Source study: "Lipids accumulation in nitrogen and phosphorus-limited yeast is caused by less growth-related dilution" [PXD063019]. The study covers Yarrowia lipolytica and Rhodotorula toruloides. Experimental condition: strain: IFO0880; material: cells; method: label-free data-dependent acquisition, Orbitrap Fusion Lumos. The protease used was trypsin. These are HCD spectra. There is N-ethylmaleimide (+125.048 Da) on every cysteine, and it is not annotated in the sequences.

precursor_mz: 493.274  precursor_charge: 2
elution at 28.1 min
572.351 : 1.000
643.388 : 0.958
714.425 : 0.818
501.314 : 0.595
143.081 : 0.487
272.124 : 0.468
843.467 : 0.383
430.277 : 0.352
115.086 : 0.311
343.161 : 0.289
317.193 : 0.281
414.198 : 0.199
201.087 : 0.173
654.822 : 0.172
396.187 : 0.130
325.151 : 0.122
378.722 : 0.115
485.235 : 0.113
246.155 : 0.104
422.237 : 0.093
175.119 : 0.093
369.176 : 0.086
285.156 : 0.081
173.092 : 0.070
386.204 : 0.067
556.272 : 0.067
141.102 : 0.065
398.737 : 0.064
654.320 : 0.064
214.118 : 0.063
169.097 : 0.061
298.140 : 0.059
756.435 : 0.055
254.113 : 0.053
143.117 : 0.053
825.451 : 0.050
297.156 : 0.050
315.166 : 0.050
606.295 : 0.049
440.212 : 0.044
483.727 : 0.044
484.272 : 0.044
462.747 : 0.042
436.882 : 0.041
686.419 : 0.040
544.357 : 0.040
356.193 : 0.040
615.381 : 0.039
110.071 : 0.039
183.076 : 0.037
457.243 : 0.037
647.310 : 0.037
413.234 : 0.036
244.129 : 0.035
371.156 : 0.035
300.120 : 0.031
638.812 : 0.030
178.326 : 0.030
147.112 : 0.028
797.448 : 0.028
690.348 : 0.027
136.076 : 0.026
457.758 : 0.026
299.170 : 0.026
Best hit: AAEAAAAIAAR (99%)
Modifications: none | Elemental formula: C41H72N14O14 | Monoisotopic mass: 984.5352 Da | Backbone bonds with an ion: 10 of 10 | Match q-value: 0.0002 | Residues the ladder does not order: none
Marked peaks: y1+ 175.119 | y2+ 246.155 | y3+ 317.193 | y4+ 430.277 | y5+ 501.314 | y6+ 572.351 | y7+ 643.388 | y8+ 714.425 | y9+ 843.467 | y9++ 422.237 | y10++ 457.758 | b2+ 143.081 | b3+ 272.124 | b4+ 343.161 | b5+ 414.198 | b6+ 485.235 | b7+ 556.272 | y9-H2O+ 825.451 | y9-H2O++ 413.234 | b3-H2O+ 254.113 | b4-H2O+ 325.151 | b5-H2O+ 396.187 | a2+ 115.086 | a3+ 244.129 | a4+ 315.166 | a5+ 386.204 | a6+ 457.243 | precursor-H2O++ 484.272 | AE-CO internal 173.092 | AE-H2O internal 183.076 | AE internal 201.087 | AAA internal 214.118 | AAAA internal 285.156